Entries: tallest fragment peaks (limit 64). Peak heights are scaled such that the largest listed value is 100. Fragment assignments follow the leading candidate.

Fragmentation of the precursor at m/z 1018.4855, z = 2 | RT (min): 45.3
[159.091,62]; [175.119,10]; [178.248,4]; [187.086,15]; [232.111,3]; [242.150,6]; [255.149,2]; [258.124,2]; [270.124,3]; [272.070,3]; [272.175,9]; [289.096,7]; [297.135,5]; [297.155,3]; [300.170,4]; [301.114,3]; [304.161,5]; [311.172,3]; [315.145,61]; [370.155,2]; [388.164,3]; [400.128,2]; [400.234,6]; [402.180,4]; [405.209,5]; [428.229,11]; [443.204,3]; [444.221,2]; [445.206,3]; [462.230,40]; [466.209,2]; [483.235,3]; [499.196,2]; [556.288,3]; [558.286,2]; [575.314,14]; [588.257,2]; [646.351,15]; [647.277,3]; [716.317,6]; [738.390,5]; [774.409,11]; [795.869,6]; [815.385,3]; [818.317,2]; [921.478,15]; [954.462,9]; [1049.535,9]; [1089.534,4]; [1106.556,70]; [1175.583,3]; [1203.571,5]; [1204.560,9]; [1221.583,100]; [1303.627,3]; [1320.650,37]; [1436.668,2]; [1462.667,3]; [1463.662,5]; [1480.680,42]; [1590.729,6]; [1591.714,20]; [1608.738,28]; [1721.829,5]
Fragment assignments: 175.119 is y1; 304.161 is y2; 405.209 is y3; 462.230 is y4; 575.314 is y5; 646.351 is y6; 774.409 is y7; 921.478 is y8; 1049.535 is y9; 1106.556 is y10; 1221.583 is y11; 1320.650 is y12; 1480.680 is y13; 1608.738 is y14; 1721.829 is y15; 954.462 is y16++; 315.145 is b3; 428.229 is b4; 556.288 is b5; 716.317 is b6; 815.385 is b7; 444.221 is y4-H2O; 445.206 is y4-NH3; 558.286 is y5-NH3; 1089.534 is y10-NH3; 1203.571 is y11-H2O; 1204.560 is y11-NH3; 1303.627 is y12-NH3; 1462.667 is y13-H2O; 1463.662 is y13-NH3; 1590.729 is y14-H2O; 1591.714 is y14-NH3; 795.869 is y14-H2O++; 297.135 is b3-H2O; 400.234 is a4; 242.150 is internal-IQ; 258.124 is internal-AW; 272.175 is internal-WI-CO; 289.096 is internal-QC(+57.02); 300.170 is internal-WI; 301.114 is internal-N(+0.98)GQ; 388.164 is internal-QC(+57.02)V; 402.180 is internal-IQC(+57.02); 588.257 is internal-WIQC(+57.02); 159.091 is imm. W
Possible peptides:
  GAWIQC(+57.02)VN(+0.98)GQFQAIGTER (confidence 0.99)
Theoretical neutral mass: 2034.9582 Da; Precursor error: -0.8 ppm; Bonds covered: 16 of 17; Observed mass: 2034.956 Da; Residues whose order the peaks leave open: G1-A2

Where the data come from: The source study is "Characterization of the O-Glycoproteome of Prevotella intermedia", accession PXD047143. The biological material was derived from Prevotella intermedia ATCC 25611 = DSM 20706. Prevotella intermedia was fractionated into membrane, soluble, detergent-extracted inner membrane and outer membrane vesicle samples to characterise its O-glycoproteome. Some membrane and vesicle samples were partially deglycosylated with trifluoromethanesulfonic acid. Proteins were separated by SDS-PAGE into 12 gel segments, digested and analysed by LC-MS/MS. Sample conditions: strain: ATCC 25611. The proteins underwent trypsin digestion. The data come from Orbitrap Fusion Lumos.